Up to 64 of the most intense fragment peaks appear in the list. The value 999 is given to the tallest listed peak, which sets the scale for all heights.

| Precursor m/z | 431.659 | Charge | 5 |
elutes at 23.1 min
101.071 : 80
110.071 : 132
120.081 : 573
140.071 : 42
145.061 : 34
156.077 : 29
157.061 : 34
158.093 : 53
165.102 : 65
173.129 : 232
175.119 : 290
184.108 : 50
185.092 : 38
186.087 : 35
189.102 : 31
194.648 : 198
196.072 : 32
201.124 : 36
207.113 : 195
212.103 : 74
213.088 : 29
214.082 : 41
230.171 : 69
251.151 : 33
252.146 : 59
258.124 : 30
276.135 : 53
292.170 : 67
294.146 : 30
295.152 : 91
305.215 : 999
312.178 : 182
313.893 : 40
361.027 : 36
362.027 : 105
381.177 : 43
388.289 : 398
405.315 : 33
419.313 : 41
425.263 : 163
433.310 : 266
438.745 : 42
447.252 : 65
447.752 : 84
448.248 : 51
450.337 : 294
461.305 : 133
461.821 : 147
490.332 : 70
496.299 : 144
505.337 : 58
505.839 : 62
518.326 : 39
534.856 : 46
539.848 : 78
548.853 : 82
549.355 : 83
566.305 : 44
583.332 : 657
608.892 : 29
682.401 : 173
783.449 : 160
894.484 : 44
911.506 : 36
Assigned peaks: 175.119 y1 +R | 312.178 y2 +H | 425.263 y3 +L | 496.299 y4 +A | 583.332 y5 +S | 292.170 y5++ | 682.401 y6 +V | 783.449 y7 +T | 911.506 y8 +Q | 433.310 b1 +(tmtpro)-K | 461.821 b3++ +K(tmtpro)G | 505.337 b4++ +S | 548.853 b5++ +S | 158.093 y1-NH3 | 295.152 y2-NH3 | 566.305 y5-NH3 | 894.484 y8-NH3 | 447.252 y8-H2O++ | 539.848 b5-H2O++ | 405.315 a1 | 145.061 internal GS | 173.129 internal TV-CO | 201.124 internal TV | 251.151 internal LH | 276.135 internal FQ | 490.332 internal K(tmtpro)G | 101.071 Q immonium | 110.071 H immonium | 120.081 F immonium | 305.215 intact tag | 505.839 b4++ isotope | 549.355 b5++ isotope
Peptide: (tmtpro)-KK(tmtpro)GSSFQTVSALHR, fairly confident, 95%
Mods: a TMTpro tag on the N-terminus and a TMTpro tag on K2; Molecular formula: C83[13C]14H162N24[15N]4O26; Calculated mass: 2153.2566 Da; Matched intensity: 68%; Precursor neutral mass: 2153.259 Da; Order not shown by the fragments: K2-G3

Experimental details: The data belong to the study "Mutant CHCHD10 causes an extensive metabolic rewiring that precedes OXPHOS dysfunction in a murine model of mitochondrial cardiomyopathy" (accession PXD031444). The sample analysed here came from Mus musculus. Conditions of this sample: material: heart. The peptides come from proteins digested with trypsin. Fragmentation: HCD; instrument: Orbitrap Fusion Lumos.